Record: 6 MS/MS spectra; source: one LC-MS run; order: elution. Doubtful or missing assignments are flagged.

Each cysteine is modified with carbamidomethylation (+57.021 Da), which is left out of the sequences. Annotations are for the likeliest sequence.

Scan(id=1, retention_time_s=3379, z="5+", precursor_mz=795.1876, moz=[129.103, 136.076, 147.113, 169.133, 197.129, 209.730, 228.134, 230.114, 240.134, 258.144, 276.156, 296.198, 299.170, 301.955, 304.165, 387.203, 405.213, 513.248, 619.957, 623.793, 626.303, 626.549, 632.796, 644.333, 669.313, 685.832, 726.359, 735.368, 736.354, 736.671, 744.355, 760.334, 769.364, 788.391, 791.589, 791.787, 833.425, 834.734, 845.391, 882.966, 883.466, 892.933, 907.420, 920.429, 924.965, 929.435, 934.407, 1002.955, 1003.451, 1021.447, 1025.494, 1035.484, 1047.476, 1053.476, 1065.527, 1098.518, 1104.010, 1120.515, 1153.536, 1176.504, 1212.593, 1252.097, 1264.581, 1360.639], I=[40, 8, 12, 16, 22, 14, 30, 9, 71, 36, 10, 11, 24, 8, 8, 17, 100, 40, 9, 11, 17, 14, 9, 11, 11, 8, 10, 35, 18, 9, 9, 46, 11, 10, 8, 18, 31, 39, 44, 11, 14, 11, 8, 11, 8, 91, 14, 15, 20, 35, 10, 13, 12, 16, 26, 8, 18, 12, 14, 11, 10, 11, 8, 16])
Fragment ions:
147.113  y1 +K
276.156  y2 +E
760.334  y6
1025.494  y8 +HK
513.248  y8 2+
845.391  y14 2+
929.435  y16 2+ +PA
619.957  y16 3+
1002.955  y17 2+ +M[Oxidation]
1053.476  y18 2+ +T
1104.010  y19 2+ +T
1153.536  y20 2+ +V
769.364  y20 3+
834.734  y22 3+ +PV
258.144  b2 +EK
405.213  b3 +F
685.832  b13 2+
735.368  b14 2+ +V
833.425  b16 2+ +PV
882.966  b17 2+ +V
129.103  y1-H2O
920.429  y16-H2O 2+
240.134  b2-H2O
387.203  b3-H2O
299.170  b5-H2O 2+
726.359  b14-H2O 2+
924.965  b18-NH3 2+
791.589  precursor-NH3 5+
169.133  internal VP-CO
197.129  internal VP
296.198  internal VPV
791.787  precursor-NH3 5+ iso1
883.466  b17 2+ iso1
1003.451  y17 2+ iso1
Peptide: EKFPLGEKPGGDDVPVVTTM[Oxidation]PAPHSVEDHKPEEEEK at M+1, probability 0.90
Calculated mass: 3969.8942 Da
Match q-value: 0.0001
Observed mass: 3970.902 Da (M+1 peak)
Residues whose order the peaks leave open: E1-K2, P4-D13, P15-V16, P21-A22, P23-D28, H29-K30, P31-E34

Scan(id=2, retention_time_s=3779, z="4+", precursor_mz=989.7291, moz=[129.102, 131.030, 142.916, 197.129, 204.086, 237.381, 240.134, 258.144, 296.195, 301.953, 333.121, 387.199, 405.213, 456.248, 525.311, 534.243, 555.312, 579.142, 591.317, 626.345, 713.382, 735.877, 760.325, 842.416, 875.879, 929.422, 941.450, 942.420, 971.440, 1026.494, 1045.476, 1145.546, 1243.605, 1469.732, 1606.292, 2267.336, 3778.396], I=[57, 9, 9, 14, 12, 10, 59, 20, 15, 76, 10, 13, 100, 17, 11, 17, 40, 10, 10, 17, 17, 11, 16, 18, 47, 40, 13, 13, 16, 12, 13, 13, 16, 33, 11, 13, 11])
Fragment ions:
534.243  y4
760.325  y6 +PE
929.422  y16 2+
1045.476  y18 2+ +TM
1145.546  y20 2+ +VT
1243.605  y22 2+ +PV
258.144  b2 +EK
405.213  b3 +F
1469.732  b14
129.102  y1-H2O
240.134  b2-H2O
387.199  b3-H2O
456.248  b8-H2O 2+
197.129  internal VP
296.195  internal VPV
Peptide: EKFPLGEKPGGDDVPVVTTMPAPHSVEDHKPEEEEK at M+1, probability 0.60
Observed mass: 3954.887 Da (M+1 peak)

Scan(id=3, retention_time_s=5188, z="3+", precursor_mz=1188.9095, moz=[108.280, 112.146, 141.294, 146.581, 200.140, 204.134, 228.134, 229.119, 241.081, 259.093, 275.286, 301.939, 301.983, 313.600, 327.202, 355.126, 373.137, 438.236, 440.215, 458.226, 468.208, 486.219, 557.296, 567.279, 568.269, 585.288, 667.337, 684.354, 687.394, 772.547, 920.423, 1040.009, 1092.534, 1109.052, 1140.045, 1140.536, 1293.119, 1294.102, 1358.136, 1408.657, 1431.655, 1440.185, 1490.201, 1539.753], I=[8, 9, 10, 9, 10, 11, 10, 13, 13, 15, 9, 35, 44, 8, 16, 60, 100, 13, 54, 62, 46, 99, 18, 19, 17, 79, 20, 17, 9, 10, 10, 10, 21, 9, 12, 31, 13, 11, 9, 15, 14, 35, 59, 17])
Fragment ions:
204.134  y2 +GK
687.394  y13 2+
1040.009  y19 2+
1293.119  y23 2+
1440.185  y25 2+ +FM[Oxidation]
259.093  b2 +EE
373.137  b3 +N
486.219  b4 +I
585.288  b5 +V
684.354  b6 +V
1358.136  y24-NH3 2+
1431.655  y25-NH3 2+
241.081  b2-H2O
355.126  b3-H2O
468.208  b4-H2O
567.279  b5-H2O
568.269  b5-NH3
667.337  b6-NH3
458.226  a4
557.296  a5
200.140  internal NI-CO
228.134  internal NI
229.119  internal DI
327.202  internal NIV
Peptide: EENIVVFM[Oxidation]YDDIANNYENPRPGTIINSPHGK at M+2, probability 0.85
Calculated mass: 3561.6834 Da
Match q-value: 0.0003
Observed mass: 3563.707 Da (M+2 peak)
Residues whose order the peaks leave open: F7-M8, Y9-I12, A13-N18, P19-H29, G30-K31

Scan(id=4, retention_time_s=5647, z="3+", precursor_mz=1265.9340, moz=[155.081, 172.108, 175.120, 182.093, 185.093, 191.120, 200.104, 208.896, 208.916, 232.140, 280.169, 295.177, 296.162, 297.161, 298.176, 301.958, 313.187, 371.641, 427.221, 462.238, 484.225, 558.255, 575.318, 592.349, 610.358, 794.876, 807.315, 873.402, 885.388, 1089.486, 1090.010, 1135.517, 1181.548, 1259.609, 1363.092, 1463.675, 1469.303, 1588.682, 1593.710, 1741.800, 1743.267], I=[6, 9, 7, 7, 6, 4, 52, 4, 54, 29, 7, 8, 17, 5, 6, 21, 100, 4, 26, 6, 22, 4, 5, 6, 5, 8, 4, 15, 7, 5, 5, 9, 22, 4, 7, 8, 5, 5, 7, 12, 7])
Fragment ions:
175.120  y1 +R
232.140  y2 +G
484.225  y4 +HD
885.388  y8
1135.517  y10 +HL
794.876  y14 2+
1089.486  y20 2+
1181.548  y22 2+ +PS
1363.092  y25 2+ +DTF
1741.800  y32 2+
200.104  b2 +QA
313.187  b3 +L
610.358  b6 +PSI
182.093  b2-H2O
295.177  b3-H2O
296.162  b3-NH3
592.349  b6-H2O
172.108  a2
1259.609  precursor-H2O 3+
155.081  internal PG
185.093  internal PS
298.176  internal LPS
427.221  internal PSIE
558.255  internal PSIEM
Peptide: QALPSIEMSLDTFPSPGGYNTPEQVHLTQGDHDGR at M+1, probability 0.90
Calculated mass: 3793.7642 Da
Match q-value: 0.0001
Observed mass: 3794.780 Da (M+1 peak)
Residues whose order the peaks leave open: Q1-A2, P4-I6, E7-L10, D11-F13, P14-S15, P16-T21, P22-V25, H26-L27, T28-D31, H32-D33

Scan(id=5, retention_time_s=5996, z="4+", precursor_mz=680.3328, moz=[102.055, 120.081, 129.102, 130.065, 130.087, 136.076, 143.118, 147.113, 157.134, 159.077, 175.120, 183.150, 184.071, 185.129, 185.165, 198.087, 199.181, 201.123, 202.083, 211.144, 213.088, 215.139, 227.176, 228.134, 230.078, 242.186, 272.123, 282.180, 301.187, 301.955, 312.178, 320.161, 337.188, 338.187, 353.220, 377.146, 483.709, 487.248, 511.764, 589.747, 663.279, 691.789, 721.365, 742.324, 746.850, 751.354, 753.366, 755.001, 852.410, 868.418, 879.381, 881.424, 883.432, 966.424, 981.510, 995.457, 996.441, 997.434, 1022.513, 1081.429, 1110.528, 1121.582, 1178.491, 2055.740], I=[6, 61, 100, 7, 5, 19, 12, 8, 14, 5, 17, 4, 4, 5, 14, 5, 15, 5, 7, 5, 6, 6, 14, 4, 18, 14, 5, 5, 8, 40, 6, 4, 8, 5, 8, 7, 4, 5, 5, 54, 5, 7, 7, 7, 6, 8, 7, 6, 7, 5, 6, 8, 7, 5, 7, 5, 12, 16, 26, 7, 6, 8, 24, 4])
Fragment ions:
175.120  y1 +R
312.178  y2 +H
879.381  y7
966.424  y8 +S
483.709  y8 2+
1081.429  y9 +D
1178.491  y10 +P
589.747  y10 2+
663.279  y11 2+ +F
691.789  y12 2+ +G
742.324  y13 2+ +T
721.365  b7
852.410  b8 +M
1022.513  b10 +LG
511.764  b10 2+
1121.582  b11 +V
102.055  immonium E
120.081  immonium F
136.076  immonium Y
Peptide: AGENHLVMLGVLTGFPDSGSYMEHR at M+1, probability 0.90
Calculated mass: 2716.2738 Da
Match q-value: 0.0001
Observed mass: 2717.302 Da (M+1 peak)
Residues whose order the peaks leave open: A1-V7, L9-G10, G19-E23

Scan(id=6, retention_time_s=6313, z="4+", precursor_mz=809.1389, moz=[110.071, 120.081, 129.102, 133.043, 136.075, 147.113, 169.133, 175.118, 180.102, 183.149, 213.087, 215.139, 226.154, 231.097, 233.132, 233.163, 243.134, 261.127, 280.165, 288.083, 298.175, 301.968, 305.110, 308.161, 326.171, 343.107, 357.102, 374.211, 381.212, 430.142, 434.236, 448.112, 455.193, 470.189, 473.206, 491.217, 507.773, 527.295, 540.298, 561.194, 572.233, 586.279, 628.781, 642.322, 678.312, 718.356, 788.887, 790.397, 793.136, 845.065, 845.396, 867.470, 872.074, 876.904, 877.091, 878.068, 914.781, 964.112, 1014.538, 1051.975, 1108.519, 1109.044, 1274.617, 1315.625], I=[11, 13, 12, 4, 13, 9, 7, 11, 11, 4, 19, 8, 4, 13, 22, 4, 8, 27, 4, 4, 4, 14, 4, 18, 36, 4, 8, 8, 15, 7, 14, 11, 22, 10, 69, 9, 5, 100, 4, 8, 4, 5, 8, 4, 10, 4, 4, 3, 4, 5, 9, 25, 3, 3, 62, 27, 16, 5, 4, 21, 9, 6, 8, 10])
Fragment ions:
175.118  y1 +R
527.295  y5
642.322  y6 +D
867.470  y8 +PK
434.236  y8 2+
1014.538  y9 +F
507.773  y9 2+
1274.617  y11 +ME
877.091  y22 3+
914.781  y23 3+ +L
231.097  b2 +ET
491.217  b4 +IM[Oxidation]
213.087  b2-H2O
326.171  b3-H2O
473.206  b4-H2O
215.139  internal TI
226.154  internal PK
233.132  internal IM[Oxidation]-CO
261.127  internal IM[Oxidation]
374.211  internal IM[Oxidation]L
430.142  internal PGCD
110.071  immonium H
120.081  immonium F
133.043  immonium C(cam)
136.075  immonium Y
Peptide: ETIM[Oxidation]LPGCDYNHWLIVMEFPKDPAPSR at M+1, probability 0.80; ETIM[Oxidation]LPGCDYN[Deamidated]HWLIVMEFPKDPAPSR, probability 0.10
A deamidated peptide is hard to tell from a heavier isotope of the unmodified one.
Observed mass: 3232.526 Da (M+1 peak)

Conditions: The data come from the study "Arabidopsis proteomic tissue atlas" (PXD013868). Species: Arabidopsis thaliana. The sample: strain: Columbia-0; genotype: wild type. Protein digestion was performed with trypsin. Acquired on Q Exactive HF with HCD.